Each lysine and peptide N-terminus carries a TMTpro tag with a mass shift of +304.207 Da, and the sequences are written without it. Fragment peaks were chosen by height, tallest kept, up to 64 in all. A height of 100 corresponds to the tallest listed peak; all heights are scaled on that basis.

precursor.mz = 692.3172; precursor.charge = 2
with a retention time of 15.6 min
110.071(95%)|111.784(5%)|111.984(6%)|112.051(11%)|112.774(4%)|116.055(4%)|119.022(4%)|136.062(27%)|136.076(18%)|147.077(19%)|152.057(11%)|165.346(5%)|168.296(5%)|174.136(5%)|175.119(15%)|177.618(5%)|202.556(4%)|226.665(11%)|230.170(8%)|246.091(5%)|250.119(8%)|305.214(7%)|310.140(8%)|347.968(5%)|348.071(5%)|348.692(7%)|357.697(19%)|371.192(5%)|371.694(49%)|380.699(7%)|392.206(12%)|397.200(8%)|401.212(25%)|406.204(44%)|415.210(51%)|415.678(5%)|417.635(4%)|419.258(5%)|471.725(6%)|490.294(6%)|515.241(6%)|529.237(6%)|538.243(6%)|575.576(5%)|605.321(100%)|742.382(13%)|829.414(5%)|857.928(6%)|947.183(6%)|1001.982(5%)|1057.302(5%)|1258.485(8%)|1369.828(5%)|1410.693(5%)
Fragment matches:
ion	m/z
y1 +Q	147.077
y2 +Y	310.140
b1 +N	419.258
b2 +A	490.294
b3 +D	605.321
b4 +H	742.382
b4(2+)	371.694
b5 +S	829.414
b5(2+)	415.210
b5-H2O(2+)	406.204
b6-H2O(2+)	471.725
b7-NH3(2+)	529.237
int(MN)	246.091
imm(H)	110.071
imm(Y)	136.076
whole tag	305.214
Match: NADHSMNYQ
Conf.: near certain, 99%
Mods: only the fixed ones
Share of listed intensity explained: 59%
Backbone bonds with an ion: 7 of 8
Specificity: one end was not made by the enzyme
Order not shown by the fragments: M6-N7

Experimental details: Biological source: Homo sapiens. Cleaved with trypsin. Instrument: Orbitrap Exploris 480 (fragmentation by HCD).